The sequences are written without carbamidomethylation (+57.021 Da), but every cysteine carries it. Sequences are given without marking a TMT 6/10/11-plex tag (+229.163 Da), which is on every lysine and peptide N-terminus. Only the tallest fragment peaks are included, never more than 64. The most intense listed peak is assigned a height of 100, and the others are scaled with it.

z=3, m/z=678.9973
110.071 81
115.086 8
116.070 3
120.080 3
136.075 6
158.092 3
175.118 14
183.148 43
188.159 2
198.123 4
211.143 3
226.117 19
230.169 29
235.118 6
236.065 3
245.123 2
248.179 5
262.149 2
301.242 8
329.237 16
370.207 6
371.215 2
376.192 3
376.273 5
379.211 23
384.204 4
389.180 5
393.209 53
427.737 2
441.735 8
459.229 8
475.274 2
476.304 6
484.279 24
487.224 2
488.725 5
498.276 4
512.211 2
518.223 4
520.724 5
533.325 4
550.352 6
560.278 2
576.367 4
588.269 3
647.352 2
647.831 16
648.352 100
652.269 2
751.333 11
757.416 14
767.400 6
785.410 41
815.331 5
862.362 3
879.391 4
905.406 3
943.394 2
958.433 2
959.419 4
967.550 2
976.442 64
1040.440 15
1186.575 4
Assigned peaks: 175.118 y1+, 262.149 y2+, 376.192 y3+, 652.269 y5+, 815.331 y6+, 943.394 y7+, 1040.440 y8+, 520.724 y8++, 329.237 b1+, 476.304 b2+, 533.325 b3+, 648.352 b4+, 785.410 b5+, 393.209 b5++, 441.735 b6++, 498.276 b7++, 158.092 y1-NH3+, 245.123 y2-NH3+, 459.229 y4-CH4SO+, 588.269 y5-CH4SO+, 751.333 y6-CH4SO+, 879.391 y7-CH4SO+, 976.442 y8-CH4SO+, 488.725 y8-CH4SO++, 512.211 y8-NH3++, 1186.575 y10-CH4SO+, 767.400 b5-H2O+, 384.204 b5-H2O++, 301.242 a1+, 757.416 a5+, 183.148 int. PI-CO, 198.123 int. PQ-CO, 211.143 int. PI, 226.117 int. PQ, 235.118 int. HP, 389.180 int. PQY, 518.223 int. PQYE, 110.071 imm(H), 120.080 imm(F), 136.075 imm(Y), 230.169 tag ion
Likeliest peptide: VFGDHPIPQYEM(+15.99)NSR - confident
Modifications: oxidation on M12
Precursor error: -6.4 ppm
Matched intensity: 83%
Bonds covered: 13 of 14
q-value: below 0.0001
Source protein: HAUS augmin-like complex subunit 1 (Haus1, Q8BHX1)
Organism: Mus musculus

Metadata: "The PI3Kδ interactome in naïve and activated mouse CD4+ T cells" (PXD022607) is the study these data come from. Origin (species): Mus musculus. Sample details: material: CD4+ T cell blasts; extract: streptavidin affinity purification; mixed: p110δ-AviTag vs control pull-down, unstimulated vs TCR-stimulated. Digestion protease: trypsin. Peptides were fragmented with HCD and the spectra were recorded on Q Exactive Plus.